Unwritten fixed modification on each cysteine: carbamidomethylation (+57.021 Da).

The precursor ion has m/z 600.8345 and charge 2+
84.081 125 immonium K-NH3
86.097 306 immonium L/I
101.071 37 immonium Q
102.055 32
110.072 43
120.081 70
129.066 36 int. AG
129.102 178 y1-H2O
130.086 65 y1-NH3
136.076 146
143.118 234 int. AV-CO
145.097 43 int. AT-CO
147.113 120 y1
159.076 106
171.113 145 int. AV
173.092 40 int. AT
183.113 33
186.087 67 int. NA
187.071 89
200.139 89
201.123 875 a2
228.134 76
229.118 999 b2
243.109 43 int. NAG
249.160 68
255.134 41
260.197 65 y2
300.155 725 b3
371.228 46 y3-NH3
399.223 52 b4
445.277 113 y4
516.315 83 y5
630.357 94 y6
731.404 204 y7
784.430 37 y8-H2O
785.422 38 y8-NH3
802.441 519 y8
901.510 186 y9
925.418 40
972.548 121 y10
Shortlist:
  DIAVATNAGQIK (99%)
Modifications: none
Formula: C51H89N15O18
Precursor error: +2.9 ppm
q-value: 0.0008
From protein: Enolase (eno, A3DBQ5)
Residues: 381-392
Measured neutral mass: 1199.654 Da
Specificity: one end was not made by the enzyme
Residues whose order the peaks leave open: D1-I2, G9-Q10

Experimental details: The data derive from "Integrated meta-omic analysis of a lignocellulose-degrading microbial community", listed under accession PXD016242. Sample conditions: organism: SEM1b microbial consortium (Ruminiclostridium thermocellum, Coprothermobacter proteolyticus, Methanothermobacter thermautotrophicus and others); material: cells from culture; medium: spruce cellulose medium; time: 38 h. Cleaved with trypsin. Recorded with HCD fragmentation (instrument: Q Exactive).